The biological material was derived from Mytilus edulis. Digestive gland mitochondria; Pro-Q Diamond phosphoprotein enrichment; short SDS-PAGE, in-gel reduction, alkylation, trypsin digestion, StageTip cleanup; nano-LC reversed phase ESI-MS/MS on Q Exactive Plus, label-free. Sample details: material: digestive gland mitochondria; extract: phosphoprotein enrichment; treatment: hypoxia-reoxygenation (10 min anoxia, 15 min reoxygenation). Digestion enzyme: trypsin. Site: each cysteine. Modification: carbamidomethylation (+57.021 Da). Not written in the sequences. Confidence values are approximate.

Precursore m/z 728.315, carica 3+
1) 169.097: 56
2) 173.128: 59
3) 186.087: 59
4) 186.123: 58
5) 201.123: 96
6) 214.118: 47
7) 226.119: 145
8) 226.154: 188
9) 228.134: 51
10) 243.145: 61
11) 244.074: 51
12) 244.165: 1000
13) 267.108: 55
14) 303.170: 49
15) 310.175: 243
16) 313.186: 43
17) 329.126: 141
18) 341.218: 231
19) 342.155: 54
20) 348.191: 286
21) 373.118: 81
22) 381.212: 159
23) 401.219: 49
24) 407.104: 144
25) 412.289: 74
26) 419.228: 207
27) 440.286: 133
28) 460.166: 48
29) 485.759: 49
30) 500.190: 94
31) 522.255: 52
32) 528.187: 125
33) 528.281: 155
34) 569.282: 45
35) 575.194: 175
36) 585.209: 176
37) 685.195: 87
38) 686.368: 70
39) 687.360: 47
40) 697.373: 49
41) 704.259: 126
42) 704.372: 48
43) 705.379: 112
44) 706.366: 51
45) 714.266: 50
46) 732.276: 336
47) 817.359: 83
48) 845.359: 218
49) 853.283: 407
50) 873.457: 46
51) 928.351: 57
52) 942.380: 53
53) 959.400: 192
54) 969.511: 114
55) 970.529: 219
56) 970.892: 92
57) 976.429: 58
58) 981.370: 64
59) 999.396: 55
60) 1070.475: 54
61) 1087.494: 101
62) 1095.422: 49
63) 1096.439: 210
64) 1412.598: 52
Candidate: CTEHGFINKPACMDYDPK
Estimated confidence: 99%
Chemical formula: C93H139N25O30S3; Share of listed intensity explained: 48%; Backbone bonds with an ion: 10 of 17; Protein's organism: Mytilus edulis; Neutral mass: 2181.923 Da; Order not shown by the fragments: C1-H4, C12-D14, Y15-D16, P17-K18
Peak identities:
1) 169.097: 56 ?
2) 173.128: 59 ?
3) 186.087: 59 ?
4) 186.123: 58 ?
5) 201.123: 96 ?
6) 214.118: 47 ?
7) 226.119: 145 ?
8) 226.154: 188 y2-18
9) 228.134: 51 ?
10) 243.145: 61 ?
11) 244.074: 51 b2-18
12) 244.165: 1000 y2
13) 267.108: 55 ?
14) 303.170: 49 ?
15) 310.175: 243 ?
16) 313.186: 43 ?
17) 329.126: 141 int PAC
18) 341.218: 231 ?
19) 342.155: 54 int HGF
20) 348.191: 286 ?
21) 373.118: 81 b3-18
22) 381.212: 159 ?
23) 401.219: 49 ?
24) 407.104: 144 int CMD
25) 412.289: 74 ?
26) 419.228: 207 ?
27) 440.286: 133 ?
28) 460.166: 48 int PACM
29) 485.759: 49 ?
30) 500.190: 94 a4
31) 522.255: 52 y4
32) 528.187: 125 b4
33) 528.281: 155 ?
34) 569.282: 45 ?
35) 575.194: 175 int PACMD
36) 585.209: 176 b5
37) 685.195: 87 ?
38) 686.368: 70 ?
39) 687.360: 47 ?
40) 697.373: 49 ?
41) 704.259: 126 ?
42) 704.372: 48 ?
43) 705.379: 112 ?
44) 706.366: 51 ?
45) 714.266: 50 b6-18
46) 732.276: 336 b6
47) 817.359: 83 a7
48) 845.359: 218 b7
49) 853.283: 407 ?
50) 873.457: 46 ?
51) 928.351: 57 y7
52) 942.380: 53 b8-17
53) 959.400: 192 b8
54) 969.511: 114 ?
55) 970.529: 219 ?
56) 970.892: 92 ?
57) 976.429: 58 ?
58) 981.370: 64 y8-18
59) 999.396: 55 y8
60) 1070.475: 54 b9-17
61) 1087.494: 101 b9
62) 1095.422: 49 ?
63) 1096.439: 210 y9
64) 1412.598: 52 ?